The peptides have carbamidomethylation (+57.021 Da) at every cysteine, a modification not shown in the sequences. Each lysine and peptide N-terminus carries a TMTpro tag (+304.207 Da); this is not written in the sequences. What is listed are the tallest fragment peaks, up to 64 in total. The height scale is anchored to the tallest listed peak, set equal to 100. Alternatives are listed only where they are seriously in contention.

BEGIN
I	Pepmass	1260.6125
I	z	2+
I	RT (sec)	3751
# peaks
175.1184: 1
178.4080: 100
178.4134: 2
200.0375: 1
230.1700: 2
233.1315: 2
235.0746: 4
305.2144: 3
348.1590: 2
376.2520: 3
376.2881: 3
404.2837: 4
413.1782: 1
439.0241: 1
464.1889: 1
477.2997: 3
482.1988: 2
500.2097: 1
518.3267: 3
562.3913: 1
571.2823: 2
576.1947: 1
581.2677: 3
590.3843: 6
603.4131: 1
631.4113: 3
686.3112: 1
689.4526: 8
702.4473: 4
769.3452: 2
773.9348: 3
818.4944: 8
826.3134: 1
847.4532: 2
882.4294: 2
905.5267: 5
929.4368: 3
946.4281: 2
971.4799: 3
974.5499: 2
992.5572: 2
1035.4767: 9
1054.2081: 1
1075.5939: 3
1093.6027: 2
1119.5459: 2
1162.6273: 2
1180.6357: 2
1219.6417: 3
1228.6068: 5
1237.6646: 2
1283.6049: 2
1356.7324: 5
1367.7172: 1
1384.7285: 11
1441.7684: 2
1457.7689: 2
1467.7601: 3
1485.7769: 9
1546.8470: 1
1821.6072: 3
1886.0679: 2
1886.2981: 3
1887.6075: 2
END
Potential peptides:
#1 ATLVESSTSGFTPGGGGSSVSM[+15.9949]IA [low]
#2 ATLVESSTSGFTP[+15.9949]GGGGSSVSMIA [very low]
Source protein: Nuclear autoantigenic sperm protein (NASP, P49321); Position in protein: 672-695; Protein's organism: Homo sapiens
Identified fragments for the leading candidate:
- 1035.4767: y(12)
- 1283.6049: y(14)
- 376.2520: b(1)
- 477.2997: b(2)
- 590.3843: b(3)
- 689.4526: b(4)
- 818.4944: b(5)
- 905.5267: b(6)
- 992.5572: b(7)
- 1093.6027: b(8)
- 1180.6357: b(9)
- 1237.6646: b(10)
- 1384.7285: b(11)
- 1485.7769: b(12)
- 971.4799: y(12)-CH4SO
- 974.5499: b(7)-H2O
- 1075.5939: b(8)-H2O
- 1162.6273: b(9)-H2O
- 1219.6417: b(10)-H2O
- 1467.7601: b(12)-H2O
- 562.3913: a(3)
- 1356.7324: a(11)
- 348.1590: SM[+15.9949]I internal
- 413.1782: PGGGGS internal
- 305.2144: whole tag

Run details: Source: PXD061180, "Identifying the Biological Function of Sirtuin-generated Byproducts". The sample under study is from Homo sapiens. The sample: strain: HCT116; material: cell lysate; extract: soluble fraction after 48-58 °C heat gradient; multiplexed treatments: water control, O-acetyl-ADP-ribose, ADP-ribose, nicotinamide, NAD, AMP (1 mM each). Enzyme: trypsin. Acquisition details: instrument Orbitrap Fusion Lumos, fragmentation HCD.